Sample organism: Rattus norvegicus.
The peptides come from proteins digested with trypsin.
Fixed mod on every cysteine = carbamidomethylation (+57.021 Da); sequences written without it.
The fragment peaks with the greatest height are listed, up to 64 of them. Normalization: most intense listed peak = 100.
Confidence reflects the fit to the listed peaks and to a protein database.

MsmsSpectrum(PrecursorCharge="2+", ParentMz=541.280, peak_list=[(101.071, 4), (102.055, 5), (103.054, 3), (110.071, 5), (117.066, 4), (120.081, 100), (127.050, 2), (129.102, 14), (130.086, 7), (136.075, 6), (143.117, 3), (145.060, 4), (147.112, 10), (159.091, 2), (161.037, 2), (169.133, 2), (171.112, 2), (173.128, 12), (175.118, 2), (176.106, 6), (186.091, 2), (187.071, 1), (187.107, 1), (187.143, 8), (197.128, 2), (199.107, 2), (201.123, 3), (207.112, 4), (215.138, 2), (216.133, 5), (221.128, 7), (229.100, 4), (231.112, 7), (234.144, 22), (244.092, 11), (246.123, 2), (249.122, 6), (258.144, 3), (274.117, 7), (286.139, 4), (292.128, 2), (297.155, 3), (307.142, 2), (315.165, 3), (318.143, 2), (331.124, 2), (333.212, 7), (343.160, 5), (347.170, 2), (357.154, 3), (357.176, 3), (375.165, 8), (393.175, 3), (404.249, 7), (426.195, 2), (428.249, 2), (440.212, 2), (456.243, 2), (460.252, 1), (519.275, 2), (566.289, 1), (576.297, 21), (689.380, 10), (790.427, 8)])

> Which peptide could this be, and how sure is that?
- GSFTIGDAVSK [confident, 99%]

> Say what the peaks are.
{"117.066": "a2", "120.081": "Imm-F", "127.050": "b2-H2O", "129.102": "y1-H2O", "130.086": "y1-NH3", "143.117": "IG-CO internal", "145.060": "b2", "147.112": "y1", "171.112": "IG internal", "187.071": "DA internal", "187.107": "VS internal", "187.143": "TI-CO internal", "197.128": "TI-H2O internal", "215.138": "TI internal", "216.133": "y2-H2O", "221.128": "FT-CO internal", "231.112": "FT-H2O internal", "234.144": "y2", "244.092": "GDA internal", "249.122": "FT internal", "258.144": "AVS internal", "274.117": "b3-H2O", "286.139": "IGD internal", "292.128": "b3", "333.212": "y3", "343.160": "GDAV internal", "357.176": "IGDA internal", "375.165": "b4-H2O", "393.175": "b4", "404.249": "y4", "519.275": "y5", "576.297": "y6", "689.380": "y7", "790.427": "y8"}

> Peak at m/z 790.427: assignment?
mz=790.427; ion=y8; description=the last 8 residues (TIGDAVSK), charge 1+

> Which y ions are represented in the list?
y1, y2, y3, y4, y5, y6, y7 and y8.

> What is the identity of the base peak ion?
Identity of m/z 120.081: Imm-F - the immonium ion of phenylalanine.

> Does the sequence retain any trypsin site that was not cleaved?
Missed sites: 0.